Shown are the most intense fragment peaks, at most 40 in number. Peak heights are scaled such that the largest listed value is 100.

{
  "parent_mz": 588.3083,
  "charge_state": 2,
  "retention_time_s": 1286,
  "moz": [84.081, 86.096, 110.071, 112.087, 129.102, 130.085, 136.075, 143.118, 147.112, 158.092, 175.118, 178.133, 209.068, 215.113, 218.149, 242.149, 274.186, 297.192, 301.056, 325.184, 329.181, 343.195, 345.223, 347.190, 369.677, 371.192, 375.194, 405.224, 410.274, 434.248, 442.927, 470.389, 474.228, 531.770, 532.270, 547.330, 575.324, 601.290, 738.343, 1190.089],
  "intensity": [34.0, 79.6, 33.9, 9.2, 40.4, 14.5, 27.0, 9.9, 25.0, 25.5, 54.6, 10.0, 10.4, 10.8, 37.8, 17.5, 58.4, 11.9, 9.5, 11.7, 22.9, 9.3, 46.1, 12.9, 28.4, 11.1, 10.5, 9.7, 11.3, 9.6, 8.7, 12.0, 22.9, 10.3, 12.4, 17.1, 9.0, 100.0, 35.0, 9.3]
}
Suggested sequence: LGGPLHPEAER (confident, 99%)
Mods: none
Monoisotopic mass: 1174.6095 Da
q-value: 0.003
Protein: Uncharacterized protein (NITMOv2_0261, A0A0K2G6Z1)
Protein's organism: Nitrospira moscoviensis
Precursor neutral mass: 1174.602 Da
Peak labels: {"175.118": "y1", "375.194": "y3", "601.290": "y5", "738.343": "y6", "369.677": "y6++", "531.770": "y10++", "325.184": "b4", "575.324": "b6", "158.092": "y1-NH3", "143.118": "a2", "297.192": "a4", "547.330": "a6", "405.224": "GPLH internal", "86.096": "L/I immonium", "110.071": "H immonium", "112.087": "R-NH3 immonium", "532.270": "y10++ M+1"}

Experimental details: Sample: Nitrospira moscoviensis. Experimental condition: run type: fraction series; strain: M-1; genome: NZ_CP011801.1; material: cells; medium: NOB mineral salts medium with nitrite; setting: membrane bioreactor, steady state; extract: soluble protein fraction, high pH reversed-phase fractionated; fraction: high pH fraction 2. Protease: trypsin. Note that the instrument was Q Exactive.